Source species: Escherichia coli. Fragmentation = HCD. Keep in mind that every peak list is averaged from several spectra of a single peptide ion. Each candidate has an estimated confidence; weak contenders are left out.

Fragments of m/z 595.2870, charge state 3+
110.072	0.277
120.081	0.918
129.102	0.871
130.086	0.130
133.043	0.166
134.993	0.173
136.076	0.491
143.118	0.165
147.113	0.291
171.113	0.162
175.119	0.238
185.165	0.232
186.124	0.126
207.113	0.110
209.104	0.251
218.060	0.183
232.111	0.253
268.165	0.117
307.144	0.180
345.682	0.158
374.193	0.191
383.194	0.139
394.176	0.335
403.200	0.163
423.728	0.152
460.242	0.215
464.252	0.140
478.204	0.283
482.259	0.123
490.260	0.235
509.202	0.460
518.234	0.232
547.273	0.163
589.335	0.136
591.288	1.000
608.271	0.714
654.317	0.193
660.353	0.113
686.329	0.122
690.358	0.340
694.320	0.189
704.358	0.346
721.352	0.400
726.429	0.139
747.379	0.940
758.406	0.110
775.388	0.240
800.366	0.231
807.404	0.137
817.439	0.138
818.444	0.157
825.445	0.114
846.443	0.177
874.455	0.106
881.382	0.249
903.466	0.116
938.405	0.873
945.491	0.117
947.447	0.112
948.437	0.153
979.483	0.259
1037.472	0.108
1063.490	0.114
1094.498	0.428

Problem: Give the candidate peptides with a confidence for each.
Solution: HAPGDLVGVGC[Carbamidomethyl]IVDSC[Carbamidomethyl]K
Probability: 99%
Also possible: nothing close

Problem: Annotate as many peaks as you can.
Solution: b6+ at 591.288, b8+ at 747.379, y8+ at 938.405, y1-H2O+ at 129.102, y5+ at 608.271, y4+ at 509.202, y10+ at 1094.498, y6+ at 721.352, b7+ at 690.358, y3+ at 394.176, y1+ at 147.113, b5+ at 478.204, Imm-H at 110.072, b2+ at 209.104, y7+ at 881.382, b8++ at 374.193, internal GC[Carbamidomethyl] at 218.060, y2+ at 307.144, b9+ at 846.443, Imm-C(cam) at 133.043, b7++ at 345.682, a9+ at 818.444, b9++ at 423.728, internal PGDL at 383.194, y1-NH3+ at 130.086, internal PGDLV at 482.259, b10+ at 903.466, b11+ at 1063.490, y9+ at 1037.472

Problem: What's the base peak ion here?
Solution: The signal at m/z 591.288 corresponds to b6+, namely the first 6 residues (HAPGDL), charge 1+.

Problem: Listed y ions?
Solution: y1, y2, y3, y4, y5, y6, y7, y8, y9 and y10.

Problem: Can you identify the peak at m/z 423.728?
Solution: The ion observed at m/z 423.728 is b9++. It represents the first 9 residues (HAPGDLVGV), charge 2+.

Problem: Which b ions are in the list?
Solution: b2, b5, b6, b7, b8, b9, b10 and b11.